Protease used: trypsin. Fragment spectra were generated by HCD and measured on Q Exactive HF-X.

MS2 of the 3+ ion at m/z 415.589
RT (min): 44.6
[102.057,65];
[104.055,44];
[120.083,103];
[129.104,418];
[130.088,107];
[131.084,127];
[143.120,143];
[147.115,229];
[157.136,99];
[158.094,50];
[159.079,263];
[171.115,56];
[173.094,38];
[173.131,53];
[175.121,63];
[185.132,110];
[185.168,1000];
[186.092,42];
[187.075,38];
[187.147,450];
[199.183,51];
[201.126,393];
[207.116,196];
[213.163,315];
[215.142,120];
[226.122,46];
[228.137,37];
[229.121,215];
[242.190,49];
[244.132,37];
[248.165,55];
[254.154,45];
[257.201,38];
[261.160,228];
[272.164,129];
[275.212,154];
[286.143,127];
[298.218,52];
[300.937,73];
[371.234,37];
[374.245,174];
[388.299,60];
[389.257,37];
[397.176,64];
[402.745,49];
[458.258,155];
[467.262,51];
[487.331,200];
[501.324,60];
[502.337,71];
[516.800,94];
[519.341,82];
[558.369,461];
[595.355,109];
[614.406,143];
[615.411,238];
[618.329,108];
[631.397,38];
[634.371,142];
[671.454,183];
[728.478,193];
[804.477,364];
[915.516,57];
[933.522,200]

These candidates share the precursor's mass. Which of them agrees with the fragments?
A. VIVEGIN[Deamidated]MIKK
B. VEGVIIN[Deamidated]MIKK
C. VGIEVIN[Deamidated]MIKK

The answer is VIVEGIN[Deamidated]MIKK, option A. Matched b and y ions: 10 for A, 7 for B and 5 for C.

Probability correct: 99%
Interpreted peaks:
102.057	Imm-E
104.055	Imm-M
129.104	y1-H2O
130.088	y1-NH3
147.115	y1
185.168	a2
213.163	b2
257.201	y2-H2O
275.212	y2
286.143	VEG internal
388.299	y3
402.745	y7++
458.258	y8-H2O++
467.262	y8++
516.800	y9++
519.341	y4
634.371	y5
804.477	y7
915.516	y8-H2O
933.522	y8